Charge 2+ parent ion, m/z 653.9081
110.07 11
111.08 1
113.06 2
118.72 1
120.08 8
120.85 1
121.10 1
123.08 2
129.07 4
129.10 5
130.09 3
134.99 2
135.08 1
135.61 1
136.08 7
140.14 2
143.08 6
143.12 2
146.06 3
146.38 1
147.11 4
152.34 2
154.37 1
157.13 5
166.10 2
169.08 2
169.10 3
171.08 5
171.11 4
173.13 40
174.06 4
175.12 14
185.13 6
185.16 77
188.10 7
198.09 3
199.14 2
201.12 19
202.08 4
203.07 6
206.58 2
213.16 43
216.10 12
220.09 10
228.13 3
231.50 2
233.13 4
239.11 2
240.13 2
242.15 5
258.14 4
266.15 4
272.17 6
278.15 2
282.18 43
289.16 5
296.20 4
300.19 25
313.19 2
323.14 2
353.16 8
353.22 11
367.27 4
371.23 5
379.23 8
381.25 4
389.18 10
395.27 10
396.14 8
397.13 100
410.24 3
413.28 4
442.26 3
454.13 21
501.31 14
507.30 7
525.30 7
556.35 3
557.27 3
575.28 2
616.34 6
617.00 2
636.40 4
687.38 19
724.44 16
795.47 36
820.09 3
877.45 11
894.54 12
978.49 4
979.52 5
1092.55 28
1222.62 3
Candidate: VLSIVAAPPALQK [99%]
Formula: C61H107N15O16
Calculated mass: 1305.8020 Da
Precursor mass error: -0.3 ppm
Intensity explained: 39%
Bond coverage: 7 of 12
Species: Synechococcus elongatus
Neutral mass: 1305.802 Da
Peak identities: 129.10 -> y1-H2O; 130.09 -> y1-NH3; 147.11 -> y1; 185.16 -> a2; 213.16 -> b2; 240.13 -> internal AAP; 242.15 -> internal VAA; 258.14 -> y2-NH3; 266.15 -> internal APP; 282.18 -> b3-H2O; 300.19 -> b3; 313.19 -> internal ALQ; 371.23 -> y3-NH3; 379.23 -> internal PPAL; 395.27 -> b4-H2O; 410.24 -> internal PALQ; 413.28 -> b4; 442.26 -> y4-NH3; 507.30 -> internal PPALQ; 556.35 -> y5; 636.40 -> b7-H2O; 724.44 -> y7; 795.47 -> y8; 894.54 -> y9

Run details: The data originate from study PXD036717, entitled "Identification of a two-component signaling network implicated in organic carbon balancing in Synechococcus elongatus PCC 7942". Derived from Synechococcus elongatus PCC 7942 = FACHB-805. The digesting enzyme was trypsin. The instrument was Q Exactive. The peak lists were processed by MaxQuant, which moves fragments of known charge to their 1+ m/z.